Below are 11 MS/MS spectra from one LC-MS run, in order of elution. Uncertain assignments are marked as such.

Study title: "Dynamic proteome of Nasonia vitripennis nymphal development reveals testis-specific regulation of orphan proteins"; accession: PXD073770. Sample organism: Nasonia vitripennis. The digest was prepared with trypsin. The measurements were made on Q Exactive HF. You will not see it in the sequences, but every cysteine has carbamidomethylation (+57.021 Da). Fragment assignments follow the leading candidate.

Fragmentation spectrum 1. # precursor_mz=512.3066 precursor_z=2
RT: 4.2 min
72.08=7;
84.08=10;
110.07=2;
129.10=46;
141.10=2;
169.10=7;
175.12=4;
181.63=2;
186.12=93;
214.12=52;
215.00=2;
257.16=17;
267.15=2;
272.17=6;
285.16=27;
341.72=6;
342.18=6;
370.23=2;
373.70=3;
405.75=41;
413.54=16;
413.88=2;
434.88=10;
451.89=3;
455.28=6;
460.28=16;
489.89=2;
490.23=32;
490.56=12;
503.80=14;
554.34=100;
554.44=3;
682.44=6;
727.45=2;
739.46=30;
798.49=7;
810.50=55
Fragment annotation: {"175.12": "y1 +R", "272.17": "y2 +P", "554.34": "y5 +PGK", "682.44": "y6 +K", "341.72": "y6^2+", "739.46": "y7 +G", "370.23": "y7^2+", "810.50": "y8 +A", "405.75": "y8^2+", "455.28": "y9^2+ +V", "214.12": "b2 +NV", "285.16": "b3 +A", "342.18": "b4 +G", "267.15": "b3-H2O", "186.12": "a2", "257.16": "a3", "503.80": "precursor-NH3^2+", "72.08": "immonium V", "84.08": "immonium K-NH3"}
Top hit: NVAGKPGKPR
Confidence: 99%
Other possibilities: none in contention
Order taken from the database: P6-K8

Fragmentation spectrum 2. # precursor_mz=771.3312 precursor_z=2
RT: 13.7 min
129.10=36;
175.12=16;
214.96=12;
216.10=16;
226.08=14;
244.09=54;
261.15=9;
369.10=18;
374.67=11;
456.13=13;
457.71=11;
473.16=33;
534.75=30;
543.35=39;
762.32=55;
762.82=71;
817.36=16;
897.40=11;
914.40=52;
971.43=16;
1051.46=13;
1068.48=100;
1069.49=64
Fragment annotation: {"261.15": "y2 +NK", "817.36": "y7", "914.40": "y8 +P", "457.71": "y8^2+", "971.43": "y9 +G", "1068.48": "y10 +P", "534.75": "y10^2+", "244.09": "b2 +NE", "473.16": "b4 +ND", "129.10": "y1-H2O", "897.40": "y8-NH3", "1051.46": "y10-NH3", "226.08": "b2-H2O", "456.13": "b4-NH3", "216.10": "a2", "762.32": "precursor-NH3^2+", "762.82": "precursor-NH3^2+ M+1"}
Top hit: NENDPGPPCNNANK picked at isotope +1
Confidence: 90%
Other possibilities: none in contention
Organism: Nasonia vitripennis | Order taken from the database: N1-E2, N3-D4, P8-A12, N13-K14

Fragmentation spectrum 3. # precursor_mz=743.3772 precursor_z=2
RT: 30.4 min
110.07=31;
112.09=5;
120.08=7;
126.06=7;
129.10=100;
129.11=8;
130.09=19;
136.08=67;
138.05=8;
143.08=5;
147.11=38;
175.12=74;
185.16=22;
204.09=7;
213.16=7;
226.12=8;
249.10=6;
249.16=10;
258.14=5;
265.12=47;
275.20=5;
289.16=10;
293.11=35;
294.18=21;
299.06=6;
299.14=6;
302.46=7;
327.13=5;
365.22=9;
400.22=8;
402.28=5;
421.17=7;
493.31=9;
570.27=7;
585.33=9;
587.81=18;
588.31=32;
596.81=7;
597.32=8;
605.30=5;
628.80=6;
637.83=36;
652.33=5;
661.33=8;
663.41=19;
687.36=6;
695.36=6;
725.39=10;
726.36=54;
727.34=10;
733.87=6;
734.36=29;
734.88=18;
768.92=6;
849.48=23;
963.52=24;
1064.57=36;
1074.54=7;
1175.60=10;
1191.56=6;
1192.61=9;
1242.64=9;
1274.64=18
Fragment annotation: {"147.11": "y1 +K", "294.18": "y2 +F", "365.22": "y3 +A", "493.31": "y4 +K", "663.41": "y6 +GL", "849.48": "y8 +GE", "963.52": "y9 +N", "1064.57": "y10 +T", "596.81": "y11^2+ +Q", "661.33": "y12^2+ +E", "293.11": "b2 +YE", "421.17": "b3 +Q", "1191.56": "b11", "129.10": "y1-H2O", "130.09": "y1-NH3", "1175.60": "y11-NH3", "587.81": "y11-H2O^2+", "588.31": "y11-NH3^2+", "652.33": "y12-H2O^2+", "265.12": "a2", "733.87": "precursor-H2O^2+", "734.36": "precursor-NH3^2+", "120.08": "immonium F", "136.08": "immonium Y"}
Top hit: YEQTNGEGLKAFK picked at isotope +1
Confidence: 99%
Other possibilities: none in contention
Organism: Nasonia vitripennis | Order taken from the database: G6-E7, G8-L9

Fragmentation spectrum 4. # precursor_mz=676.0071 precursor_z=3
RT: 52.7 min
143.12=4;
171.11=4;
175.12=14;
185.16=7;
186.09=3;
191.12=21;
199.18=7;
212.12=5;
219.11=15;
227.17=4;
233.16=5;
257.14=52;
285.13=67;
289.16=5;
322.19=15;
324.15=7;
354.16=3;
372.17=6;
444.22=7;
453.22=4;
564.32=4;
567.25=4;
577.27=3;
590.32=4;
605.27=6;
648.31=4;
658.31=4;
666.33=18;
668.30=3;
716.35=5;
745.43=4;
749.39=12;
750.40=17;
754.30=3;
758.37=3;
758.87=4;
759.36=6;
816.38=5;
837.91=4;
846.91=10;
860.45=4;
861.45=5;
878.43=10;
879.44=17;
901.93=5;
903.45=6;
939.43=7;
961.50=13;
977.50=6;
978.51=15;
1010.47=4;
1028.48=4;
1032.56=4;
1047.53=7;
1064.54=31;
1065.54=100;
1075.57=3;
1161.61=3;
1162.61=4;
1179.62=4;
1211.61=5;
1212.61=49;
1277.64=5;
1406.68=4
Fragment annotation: {"175.12": "y1 +R", "745.43": "y6", "860.45": "y7 +D", "961.50": "y8 +T", "1161.61": "y10 +SI", "219.11": "b2 +AF", "758.87": "y13-NH3^2+", "191.12": "a2", "759.36": "y13-NH3^2+ M+1", "861.45": "y7 M+1", "1162.61": "y10 M+1"}
Top hit: AFLGTQEDSITDEEAIKR picked at isotope +3
Confidence: 70%
Other possibilities: AFLGTQ(deam)EDSITDEEAIKR picked at isotope +2, 15%

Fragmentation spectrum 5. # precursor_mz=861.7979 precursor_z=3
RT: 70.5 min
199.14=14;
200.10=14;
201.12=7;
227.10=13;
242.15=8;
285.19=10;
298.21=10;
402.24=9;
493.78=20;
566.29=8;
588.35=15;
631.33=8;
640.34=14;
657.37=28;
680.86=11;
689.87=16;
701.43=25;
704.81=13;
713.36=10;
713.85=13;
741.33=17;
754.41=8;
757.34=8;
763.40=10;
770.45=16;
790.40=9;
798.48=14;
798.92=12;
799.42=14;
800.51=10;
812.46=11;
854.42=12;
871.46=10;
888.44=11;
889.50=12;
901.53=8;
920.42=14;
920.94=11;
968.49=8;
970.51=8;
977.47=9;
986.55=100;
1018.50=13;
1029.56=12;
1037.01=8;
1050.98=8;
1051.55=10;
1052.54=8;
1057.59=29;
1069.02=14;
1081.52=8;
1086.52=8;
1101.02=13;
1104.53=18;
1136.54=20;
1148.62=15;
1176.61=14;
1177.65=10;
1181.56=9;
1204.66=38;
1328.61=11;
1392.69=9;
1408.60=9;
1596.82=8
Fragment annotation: {"889.50": "y9", "986.55": "y10 +P", "493.78": "y10^2+", "1057.59": "y11 +A", "1204.66": "y12 +F", "640.34": "b11^2+", "689.87": "b12^2+ +V", "763.40": "b13^2+ +F", "1596.82": "b14 +A", "798.92": "b14^2+", "201.12": "y4-NH3^2+", "227.10": "b2-NH3", "631.33": "b11-H2O^2+", "680.86": "b12-H2O^2+", "754.41": "b13-H2O^2+", "790.40": "b14-NH3^2+", "799.42": "b14^2+ M+1"}
Top hit: DKHLDKLAQETVFAPGTAIEASLK picked at isotope +1
Confidence: 60%
Other possibilities: none in contention

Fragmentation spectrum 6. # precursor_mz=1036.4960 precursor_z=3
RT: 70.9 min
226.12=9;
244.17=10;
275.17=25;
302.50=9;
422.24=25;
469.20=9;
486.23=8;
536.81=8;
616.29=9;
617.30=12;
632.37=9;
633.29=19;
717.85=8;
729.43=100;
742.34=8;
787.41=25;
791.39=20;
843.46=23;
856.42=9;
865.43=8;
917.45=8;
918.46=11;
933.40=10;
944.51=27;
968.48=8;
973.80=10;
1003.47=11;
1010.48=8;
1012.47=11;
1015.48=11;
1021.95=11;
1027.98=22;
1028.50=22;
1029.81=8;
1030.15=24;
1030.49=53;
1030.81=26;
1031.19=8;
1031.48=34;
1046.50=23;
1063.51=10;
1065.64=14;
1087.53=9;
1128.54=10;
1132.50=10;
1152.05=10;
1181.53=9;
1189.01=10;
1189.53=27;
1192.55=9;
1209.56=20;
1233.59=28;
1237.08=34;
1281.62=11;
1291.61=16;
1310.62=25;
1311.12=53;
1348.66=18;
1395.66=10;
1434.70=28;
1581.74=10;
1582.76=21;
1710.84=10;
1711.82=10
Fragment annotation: {"275.17": "y3 +GAK", "422.24": "y4 +F", "632.37": "y6 +PL", "729.43": "y7 +P", "843.46": "y8 +N", "944.51": "y9 +T", "536.81": "y10^2+ +K", "1434.70": "y13 +SCD", "717.85": "y13^2+", "1581.74": "y14 +F", "791.39": "y14^2+", "1710.84": "y15 +E", "1030.49": "y18^2+ +YSV", "1237.08": "y22^2+", "1310.62": "y23^2+ +F", "973.80": "y26^3+ +GNK", "486.23": "b5", "633.29": "b6 +F", "933.40": "b9 +GNE", "1046.50": "b10 +I", "1209.56": "b11 +Y", "1395.66": "b13 +SV", "1189.01": "b21^2+", "469.20": "b5-NH3", "1028.50": "b10-H2O", "1192.55": "b11-NH3", "1029.81": "precursor-H2O^3+", "1030.15": "precursor-NH3^3+", "1311.12": "y23^2+ M+1"}
Top hit: ADGNKFGNEIYSVEFSCDKTNPPLFGAK picked at isotope +2
Confidence: 99%
Other possibilities: none in contention
Organism: Nasonia vitripennis | Order taken from the database: A1-D2, G3-K5, G7-E9, S12-V13, S16-D18, P23-L24, G26-K28

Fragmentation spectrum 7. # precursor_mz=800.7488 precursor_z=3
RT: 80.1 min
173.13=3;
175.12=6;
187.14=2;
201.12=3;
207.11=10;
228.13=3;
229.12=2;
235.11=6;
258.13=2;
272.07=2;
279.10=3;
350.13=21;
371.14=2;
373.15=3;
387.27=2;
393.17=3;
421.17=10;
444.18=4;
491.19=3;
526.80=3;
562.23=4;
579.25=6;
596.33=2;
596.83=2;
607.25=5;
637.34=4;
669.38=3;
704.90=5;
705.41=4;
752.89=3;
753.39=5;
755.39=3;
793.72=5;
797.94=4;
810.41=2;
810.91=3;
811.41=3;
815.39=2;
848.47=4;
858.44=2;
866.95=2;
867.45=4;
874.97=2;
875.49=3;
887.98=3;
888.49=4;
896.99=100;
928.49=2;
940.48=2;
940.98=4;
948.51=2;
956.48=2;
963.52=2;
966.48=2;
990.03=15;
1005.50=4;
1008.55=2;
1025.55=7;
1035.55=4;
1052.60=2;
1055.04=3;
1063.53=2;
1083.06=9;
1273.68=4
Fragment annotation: {"175.12": "y1 +R", "387.27": "y3 +IV", "526.80": "y9^2+", "669.38": "y12^2+ +ALT", "704.90": "y13^2+ +A", "797.94": "y14^2+ +W", "848.47": "y15^2+ +T", "896.99": "y16^2+ +P", "990.03": "y17^2+ +W", "1025.55": "y18^2+ +A", "1083.06": "y19^2+ +D", "235.11": "b2 +AY", "350.13": "b3 +D", "421.17": "b4 +A", "607.25": "b5 +W", "1063.53": "b19^2+", "1035.55": "y9-NH3", "887.98": "y16-H2O^2+", "207.11": "a2", "393.17": "a4", "579.25": "a5", "279.10": "int YD", "373.15": "int DAW", "888.49": "y16-H2O^2+ M+1"}
Top hit: AYDAWPTWAALTPPERGEIVR picked at isotope +1
Confidence: 99%
Other possibilities: none in contention
Order taken from the database: A1-Y2, A10-T12, P13-E18

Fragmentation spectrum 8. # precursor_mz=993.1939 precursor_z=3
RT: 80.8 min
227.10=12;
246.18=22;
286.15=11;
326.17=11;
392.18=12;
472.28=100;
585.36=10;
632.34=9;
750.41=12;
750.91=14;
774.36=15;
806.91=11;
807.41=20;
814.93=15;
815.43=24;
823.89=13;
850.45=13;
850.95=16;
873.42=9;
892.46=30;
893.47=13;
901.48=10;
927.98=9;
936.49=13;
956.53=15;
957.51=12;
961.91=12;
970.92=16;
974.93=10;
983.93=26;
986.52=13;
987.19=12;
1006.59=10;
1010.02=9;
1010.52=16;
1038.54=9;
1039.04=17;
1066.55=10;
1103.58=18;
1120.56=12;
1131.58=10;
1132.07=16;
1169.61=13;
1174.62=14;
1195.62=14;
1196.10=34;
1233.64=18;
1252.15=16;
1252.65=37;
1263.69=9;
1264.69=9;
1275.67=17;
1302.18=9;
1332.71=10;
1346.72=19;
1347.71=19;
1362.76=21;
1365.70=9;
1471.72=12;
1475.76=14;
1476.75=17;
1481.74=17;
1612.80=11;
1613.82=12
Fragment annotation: {"246.18": "y2 +VK", "472.28": "y4 +PE", "585.36": "y5 +I", "956.53": "y8 +GWQ", "1103.58": "y9 +F", "1174.62": "y10 +A", "1275.67": "y11 +T", "1346.72": "y12 +A", "1475.76": "y13 +E", "1612.80": "y14 +H", "806.91": "y14^2+", "1006.59": "b9", "1263.69": "b12 +GEA", "632.34": "b12^2+", "1362.76": "b13 +V", "750.41": "b14^2+ +H", "814.93": "b15^2+ +E", "850.45": "b16^2+ +A", "936.49": "b18^2+ +TA", "1010.02": "b19^2+ +F", "1038.54": "b20^2+ +G", "1131.58": "b21^2+ +W", "1195.62": "b22^2+ +Q", "1252.15": "b23^2+ +I", "892.46": "b17-NH3^2+", "927.98": "b18-NH3^2+", "986.52": "precursor-NH3^3+", "227.10": "int PE", "326.17": "int PEV", "750.91": "b14^2+ M+1", "807.41": "y14^2+ M+1", "815.43": "b15^2+ M+1", "850.95": "b16^2+ M+1", "1010.52": "b19^2+ M+1", "1039.04": "b20^2+ M+1", "1132.07": "b21^2+ M+1", "1252.65": "b23^2+ M+1", "1264.69": "b12 M+1", "1347.71": "y12 M+1", "1613.82": "y14 M+1"}
Top hit: KLMHQAALLGEAVHEATAFGWQIPEVK picked at isotope +3
Confidence: 99%
Other possibilities: none in contention
Order taken from the database: K1-L9, G10-A12, P24-E25, V26-K27

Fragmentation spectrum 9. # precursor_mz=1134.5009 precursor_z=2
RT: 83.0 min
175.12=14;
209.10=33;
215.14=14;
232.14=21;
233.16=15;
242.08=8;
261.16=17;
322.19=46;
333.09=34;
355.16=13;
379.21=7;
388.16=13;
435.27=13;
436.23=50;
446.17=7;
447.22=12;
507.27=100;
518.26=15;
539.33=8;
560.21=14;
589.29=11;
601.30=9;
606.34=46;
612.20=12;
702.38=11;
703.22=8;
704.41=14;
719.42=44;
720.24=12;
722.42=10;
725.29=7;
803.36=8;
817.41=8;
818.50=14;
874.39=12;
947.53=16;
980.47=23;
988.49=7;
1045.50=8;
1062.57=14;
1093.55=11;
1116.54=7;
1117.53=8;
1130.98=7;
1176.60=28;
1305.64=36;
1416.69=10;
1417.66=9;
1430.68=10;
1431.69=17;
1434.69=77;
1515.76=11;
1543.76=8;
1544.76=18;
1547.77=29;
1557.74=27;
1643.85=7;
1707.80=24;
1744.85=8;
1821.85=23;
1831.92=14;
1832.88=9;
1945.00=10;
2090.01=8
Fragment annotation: {"175.12": "y1 +R", "232.14": "y2 +G", "379.21": "y3 +F", "436.23": "y4 +G", "507.27": "y5 +A", "606.34": "y6 +V", "719.42": "y7 +L", "947.53": "y9 +EV", "1176.60": "y11 +ND", "1305.64": "y12 +E", "1434.69": "y13 +E", "1547.77": "y14 +I", "1707.80": "y15 +C", "1821.85": "y16 +N", "333.09": "b3 +DGC", "446.17": "b4 +L", "560.21": "b5 +N", "720.24": "b6 +C", "1416.69": "y13-H2O", "1417.66": "y13-NH3", "703.22": "b6-NH3", "388.16": "int CLN"}
Top hit: DGCLNCIEENDEVLVAGFGR picked at isotope +1
Confidence: 99%
Other possibilities: none in contention
Organism: Nasonia vitripennis | Order taken from the database: D1-C3, N10-D11, E12-V13

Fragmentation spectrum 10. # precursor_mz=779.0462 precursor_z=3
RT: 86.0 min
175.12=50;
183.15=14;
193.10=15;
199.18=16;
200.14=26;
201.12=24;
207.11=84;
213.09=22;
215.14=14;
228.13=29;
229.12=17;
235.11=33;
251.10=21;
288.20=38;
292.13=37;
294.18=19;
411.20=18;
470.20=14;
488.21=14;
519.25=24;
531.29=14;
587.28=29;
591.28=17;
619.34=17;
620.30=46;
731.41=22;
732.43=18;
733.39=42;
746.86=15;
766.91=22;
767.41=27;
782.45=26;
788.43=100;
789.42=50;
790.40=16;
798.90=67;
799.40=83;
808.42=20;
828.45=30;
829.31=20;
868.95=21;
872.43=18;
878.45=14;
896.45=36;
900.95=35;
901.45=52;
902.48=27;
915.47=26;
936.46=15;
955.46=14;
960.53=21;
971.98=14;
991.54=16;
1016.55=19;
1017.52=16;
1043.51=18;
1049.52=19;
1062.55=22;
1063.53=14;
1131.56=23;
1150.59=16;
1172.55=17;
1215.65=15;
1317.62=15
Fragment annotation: {"175.12": "y1 +R", "288.20": "y2 +I", "531.29": "y4 +QD", "731.41": "y6 +SL", "788.43": "y7 +G", "1016.55": "y9 +DI", "1131.56": "y10 +D", "488.21": "b5-H2O", "587.28": "b6-H2O"}
Top hit: EGFATVPDVTWDDIGSLQDIR picked at isotope +1
Confidence: 90%
Other possibilities: none in contention
Order taken from the database: E1-W11, D13-I14, S16-L17, Q18-D19

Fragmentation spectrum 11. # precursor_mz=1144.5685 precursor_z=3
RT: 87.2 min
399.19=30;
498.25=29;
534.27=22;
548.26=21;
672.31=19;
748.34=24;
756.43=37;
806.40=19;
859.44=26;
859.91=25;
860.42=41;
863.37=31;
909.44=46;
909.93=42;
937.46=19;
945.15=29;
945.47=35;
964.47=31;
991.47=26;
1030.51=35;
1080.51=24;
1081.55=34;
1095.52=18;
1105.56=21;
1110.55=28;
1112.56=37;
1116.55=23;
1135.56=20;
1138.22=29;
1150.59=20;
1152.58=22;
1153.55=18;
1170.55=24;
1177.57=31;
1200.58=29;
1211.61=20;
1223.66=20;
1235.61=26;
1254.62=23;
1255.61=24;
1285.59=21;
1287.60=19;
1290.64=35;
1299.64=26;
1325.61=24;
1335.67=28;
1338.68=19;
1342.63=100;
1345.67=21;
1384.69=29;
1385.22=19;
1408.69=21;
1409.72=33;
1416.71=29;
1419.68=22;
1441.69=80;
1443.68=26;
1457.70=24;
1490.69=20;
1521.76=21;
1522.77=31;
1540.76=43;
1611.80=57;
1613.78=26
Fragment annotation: {"548.26": "y5", "748.34": "y7 +AE", "863.37": "y8 +D", "991.47": "y9 +K", "1285.59": "y11 +FF", "1342.63": "y12 +G", "1441.69": "y13 +V", "1540.76": "y14 +V", "1611.80": "y15 +A", "806.40": "y15^2+", "1235.61": "y23^2+", "1299.64": "y24^2+ +K", "1030.51": "b10", "1177.57": "b11 +F", "1290.64": "b12 +I", "1419.68": "b13 +E", "859.91": "b16^2+ +ANN", "909.44": "b17^2+ +V", "1325.61": "y12-NH3", "1522.77": "y14-H2O", "399.19": "b4-H2O", "498.25": "b5-H2O"}
Top hit: DLSTVDEAKAFIEANNVAVVGFFKDAESENAK picked at isotope +3
Confidence: 45%
Other possibilities: DLSTVDEAKAFIEAN(deam)NVAVVGFFKDAESENAK picked at isotope +2, 45%; DLSTVDEAKAFIEANN(deam)VAVVGFFKDAESENAK picked at isotope +2, 10%
Organism: Nasonia vitripennis